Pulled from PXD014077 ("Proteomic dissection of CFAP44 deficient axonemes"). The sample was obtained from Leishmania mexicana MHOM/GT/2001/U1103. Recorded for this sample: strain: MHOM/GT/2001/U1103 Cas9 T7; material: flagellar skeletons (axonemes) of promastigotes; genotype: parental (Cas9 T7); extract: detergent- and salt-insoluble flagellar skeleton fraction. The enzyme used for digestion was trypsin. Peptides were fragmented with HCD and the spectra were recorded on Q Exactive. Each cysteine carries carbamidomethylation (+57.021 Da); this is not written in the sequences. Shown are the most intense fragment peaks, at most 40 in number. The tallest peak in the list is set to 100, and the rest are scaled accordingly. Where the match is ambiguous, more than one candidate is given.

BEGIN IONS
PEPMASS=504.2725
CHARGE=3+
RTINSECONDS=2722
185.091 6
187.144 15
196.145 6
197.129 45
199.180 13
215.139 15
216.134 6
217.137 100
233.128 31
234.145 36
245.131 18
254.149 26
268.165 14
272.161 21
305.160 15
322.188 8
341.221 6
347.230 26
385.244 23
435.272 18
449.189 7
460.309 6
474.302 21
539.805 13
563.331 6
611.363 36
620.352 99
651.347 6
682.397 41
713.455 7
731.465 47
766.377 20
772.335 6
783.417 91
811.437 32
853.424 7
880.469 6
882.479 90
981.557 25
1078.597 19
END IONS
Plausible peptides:
- MLTSPVAEAHSLVR | confident
Mods: none; Elemental formula: C65H111N19O20S; Theoretical neutral mass: 1509.7973 Da; Measured neutral mass: 1509.796 Da; Residues whose order the peaks leave open: M1-L2, T3-S4, S11-R14
Assigned peaks:
m/z 217.14: a2
m/z 245.13: b2
m/z 268.17: int PVA
m/z 474.30: y4
m/z 539.81: y10^2+
m/z 611.36: y5
m/z 682.40: y6
m/z 811.44: y7
m/z 882.48: y8
m/z 981.56: y9
m/z 1078.60: y10